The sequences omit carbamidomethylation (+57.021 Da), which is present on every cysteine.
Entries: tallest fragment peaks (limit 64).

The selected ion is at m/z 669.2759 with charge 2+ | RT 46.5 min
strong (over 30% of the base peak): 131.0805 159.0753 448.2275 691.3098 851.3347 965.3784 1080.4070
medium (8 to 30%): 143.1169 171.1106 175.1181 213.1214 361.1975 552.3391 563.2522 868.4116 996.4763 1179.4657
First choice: SAVDNCQDSWR
Posterior probability: 0.90
Calculated monoisotopic mass: 1336.5466 Da; Error: -7.0 ppm; Share of listed intensity explained: 90%; Stretches of unproven order: S1-A2
Fragment annotation: {"a2": 131.0805, "internal AV-CO": 143.1169, "b2": 159.0753, "internal AV": 171.1106, "y1": 175.1181, "y2": 361.1975, "y3": 448.2275, "y4": 563.2522, "y5": 691.3098, "y6": 851.3347, "y7": 965.3784, "y8": 1080.4070, "y9": 1179.4657}

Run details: The peptides result from digestion with trypsin. The measurements were made on Q Exactive Plus.